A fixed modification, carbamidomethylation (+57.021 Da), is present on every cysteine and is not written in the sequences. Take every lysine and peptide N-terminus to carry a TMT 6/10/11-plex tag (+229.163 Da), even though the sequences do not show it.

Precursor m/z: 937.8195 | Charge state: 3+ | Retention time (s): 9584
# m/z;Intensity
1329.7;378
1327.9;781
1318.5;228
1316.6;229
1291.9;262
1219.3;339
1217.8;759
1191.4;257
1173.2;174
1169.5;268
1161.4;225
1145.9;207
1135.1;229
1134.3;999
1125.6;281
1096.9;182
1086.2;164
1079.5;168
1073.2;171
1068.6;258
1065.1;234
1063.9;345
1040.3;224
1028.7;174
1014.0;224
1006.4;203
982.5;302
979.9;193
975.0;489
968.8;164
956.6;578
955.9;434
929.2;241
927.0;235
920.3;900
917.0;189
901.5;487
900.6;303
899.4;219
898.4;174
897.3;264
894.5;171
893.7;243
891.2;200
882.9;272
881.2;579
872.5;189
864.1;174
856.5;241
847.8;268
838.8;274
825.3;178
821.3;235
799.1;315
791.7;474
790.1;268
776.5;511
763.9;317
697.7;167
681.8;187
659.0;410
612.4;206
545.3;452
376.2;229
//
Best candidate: not identified
Neutral mass: 2810.437 Da

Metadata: This sample is of Homo sapiens origin. Conditions of this sample: fraction: 5. Enzymatic digestion was performed using trypsin. MS instrument: Orbitrap Fusion Lumos | fragmentation: CID. Fragments were measured at unit resolution, so match them within 0.5 m/z.